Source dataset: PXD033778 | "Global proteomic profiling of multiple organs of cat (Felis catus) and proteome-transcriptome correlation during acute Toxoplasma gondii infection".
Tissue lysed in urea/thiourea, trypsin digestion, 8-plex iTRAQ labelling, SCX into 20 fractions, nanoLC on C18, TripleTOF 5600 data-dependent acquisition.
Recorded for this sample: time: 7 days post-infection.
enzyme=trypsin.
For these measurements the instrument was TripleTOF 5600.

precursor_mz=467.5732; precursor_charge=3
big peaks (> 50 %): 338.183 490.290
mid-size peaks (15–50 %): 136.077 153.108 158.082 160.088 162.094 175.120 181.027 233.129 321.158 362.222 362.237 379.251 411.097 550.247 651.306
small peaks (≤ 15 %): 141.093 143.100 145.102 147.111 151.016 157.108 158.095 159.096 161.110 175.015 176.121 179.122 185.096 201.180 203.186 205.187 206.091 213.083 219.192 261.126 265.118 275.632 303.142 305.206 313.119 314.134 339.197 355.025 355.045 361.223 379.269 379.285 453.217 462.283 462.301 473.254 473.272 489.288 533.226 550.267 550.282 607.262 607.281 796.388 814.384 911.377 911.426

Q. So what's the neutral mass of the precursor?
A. The m/z less the proton mass (1.00728), all multiplied by 3, is 1399.698 Da.

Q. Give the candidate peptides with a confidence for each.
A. [+304.2054]-GQPYTPDYR
Confidence in the match: very high

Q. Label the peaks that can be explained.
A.
175.120: y1
338.183: y2
453.217: y3
550.267: y4
275.632: y4++
651.306: y5
814.384: y6
911.426: y7
362.237: b1
490.290: b2
157.108: y1-H2O
158.095: y1-NH3
321.158: y2-NH3
533.226: y4-NH3
473.272: b2-NH3
462.301: a2
233.129: int. PY-CO
261.126: int. PY
265.118: int. YT
314.134: int. TPD
136.077: immonium Y

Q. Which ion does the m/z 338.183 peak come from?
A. m/z 338.183 is labelled y2, which refers to the last 2 residues (YR), charge 1+.

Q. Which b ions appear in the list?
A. b1 and b2.

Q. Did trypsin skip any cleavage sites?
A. Count: 0.